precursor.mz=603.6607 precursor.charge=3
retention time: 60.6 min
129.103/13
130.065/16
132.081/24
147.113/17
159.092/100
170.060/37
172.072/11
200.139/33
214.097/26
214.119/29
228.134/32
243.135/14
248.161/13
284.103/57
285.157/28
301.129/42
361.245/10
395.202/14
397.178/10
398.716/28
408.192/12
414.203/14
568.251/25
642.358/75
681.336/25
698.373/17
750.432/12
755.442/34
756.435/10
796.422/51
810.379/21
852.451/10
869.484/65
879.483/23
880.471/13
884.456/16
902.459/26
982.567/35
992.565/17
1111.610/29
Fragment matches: 147.113 (y1), 248.161 (y2), 361.245 (y3), 642.358 (y6), 755.442 (y7), 869.484 (y8), 982.567 (y9), 1111.610 (y10), 301.129 (b2), 129.103 (y1-H2O), 852.451 (y8-NH3), 284.103 (b2-NH3), 568.251 (b5-NH3), 681.336 (b6-NH3), 810.379 (b7-NH3), 172.072 (int(GN)), 200.139 (int(NL-CO)), 228.134 (int(NL)), 243.135 (int(IE)), 285.157 (int(NLG)), 395.202 (int(LGSH)), 159.092 (Imm-W)
Plausible peptides:
  WNLGNIEINLGSHLTK [99%]
Modifications: none | Precursor mass error: +1.2 ppm | Explained intensity: 65% | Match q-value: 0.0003 | Protein match: Dolichyl-diphosphooligosaccharide--protein glycosyltransferase subunit 2 (PSYICH_LOCUS5376, A0A9P0CQR2) | Residues: 477-492 | Organism: Psylliodes chrysocephalus | Observed mass: 1807.960 Da

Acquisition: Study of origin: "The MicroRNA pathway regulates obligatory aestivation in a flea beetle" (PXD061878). Origin (species): Psylliodes chrysocephalus. Sample details: material: whole body, adult females (pool of 4). Digest: trypsin. Instrument = Q Exactive; fragmentation = HCD.